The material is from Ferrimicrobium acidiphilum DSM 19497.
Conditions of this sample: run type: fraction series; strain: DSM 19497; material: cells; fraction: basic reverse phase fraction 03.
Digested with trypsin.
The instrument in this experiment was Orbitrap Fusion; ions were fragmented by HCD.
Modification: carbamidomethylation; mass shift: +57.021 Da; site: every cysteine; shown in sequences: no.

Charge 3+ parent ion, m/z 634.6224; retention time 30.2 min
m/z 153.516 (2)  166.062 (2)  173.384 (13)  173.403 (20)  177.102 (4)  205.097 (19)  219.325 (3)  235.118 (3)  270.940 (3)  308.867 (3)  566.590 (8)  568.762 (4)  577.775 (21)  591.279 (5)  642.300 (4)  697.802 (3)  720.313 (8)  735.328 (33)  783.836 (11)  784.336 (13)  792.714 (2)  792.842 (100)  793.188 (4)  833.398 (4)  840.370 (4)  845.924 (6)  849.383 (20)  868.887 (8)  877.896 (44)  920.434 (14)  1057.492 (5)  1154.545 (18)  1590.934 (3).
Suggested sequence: FGLN[Deamidated]GEEPHSIEQ[Deamidated]ASER
Estimated probability: 0.99
Modified residues: deamidation on N4 and deamidation on Q13
Elemental formula: C80H120N22O32
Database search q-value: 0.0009
Source protein: RNA polymerase sigma factor SigB (sigB, A0A0D8FSN5)
Position in protein: 375-391
Taxon: Ferrimicrobium acidiphilum
Residues whose order the peaks leave open: G5-E6, Q13-R17
What each peak is: 591.279 y_5; 720.313 y_6 +E; 833.398 y_7 +I; 920.434 y_8 +S; 1057.492 y_9 +H; 1154.545 y_10 +P; 577.775 y_10 2+; 642.300 y_11 2+ +E; 735.328 y_13 2+ +GE; 792.842 y_14 2+ +N[Deamidated]; 849.383 y_15 2+ +L; 566.590 y_15 3+; 877.896 y_16 2+ +G; 205.097 b_2 +FG; 783.836 y_14-H2O 2+; 784.336 y_14-NH3 2+; 840.370 y_15-H2O 2+; 868.887 y_16-H2O 2+; 177.102 a_2; 235.118 int PH